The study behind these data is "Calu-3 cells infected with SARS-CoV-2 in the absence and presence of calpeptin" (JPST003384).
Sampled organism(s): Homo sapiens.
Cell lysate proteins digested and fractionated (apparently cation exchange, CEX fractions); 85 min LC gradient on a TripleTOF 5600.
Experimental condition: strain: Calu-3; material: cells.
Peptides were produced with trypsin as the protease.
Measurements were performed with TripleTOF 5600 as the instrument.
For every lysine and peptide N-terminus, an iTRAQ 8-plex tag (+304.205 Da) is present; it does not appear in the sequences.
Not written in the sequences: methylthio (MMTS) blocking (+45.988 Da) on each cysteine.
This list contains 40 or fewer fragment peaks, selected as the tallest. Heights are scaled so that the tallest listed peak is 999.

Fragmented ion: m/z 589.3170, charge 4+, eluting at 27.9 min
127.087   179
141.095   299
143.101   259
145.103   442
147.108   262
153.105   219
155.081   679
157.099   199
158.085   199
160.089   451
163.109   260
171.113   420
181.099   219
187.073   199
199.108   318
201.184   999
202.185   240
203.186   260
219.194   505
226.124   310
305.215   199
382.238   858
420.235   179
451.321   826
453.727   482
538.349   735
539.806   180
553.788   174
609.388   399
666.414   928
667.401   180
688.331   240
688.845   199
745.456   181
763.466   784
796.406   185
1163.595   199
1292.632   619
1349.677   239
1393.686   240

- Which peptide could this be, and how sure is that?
  TDRGGDSIGETPTPGASK
Probability: 99%
Lower-ranked matches: n/a

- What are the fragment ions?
  666.414: y4
382.238: y5^2
451.321: y1
763.466: y5
538.349: y2
155.081: PG internal
1292.632: b10
453.727: b6^2
171.113: IG internal
609.388: y3
199.108: TP internal
688.331: b11-18^2
1393.686: b11
181.099: TP-18 internal
1163.595: b9
187.073: GE internal
305.215: whole tag
688.845: b11-17^2
796.406: b13^2
745.456: y5-18
127.087: PG-28 internal
553.788: b8^2

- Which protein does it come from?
  Splicing factor 3B subunit 1 (SF3B1, O75533), residues 316 to 333.

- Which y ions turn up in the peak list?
  y1, y2, y3, y4 and y5.

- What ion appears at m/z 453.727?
  The ion b6^2 gives the peak at m/z 453.727; it corresponds to the first 6 residues (TDRGGD), charge 2+.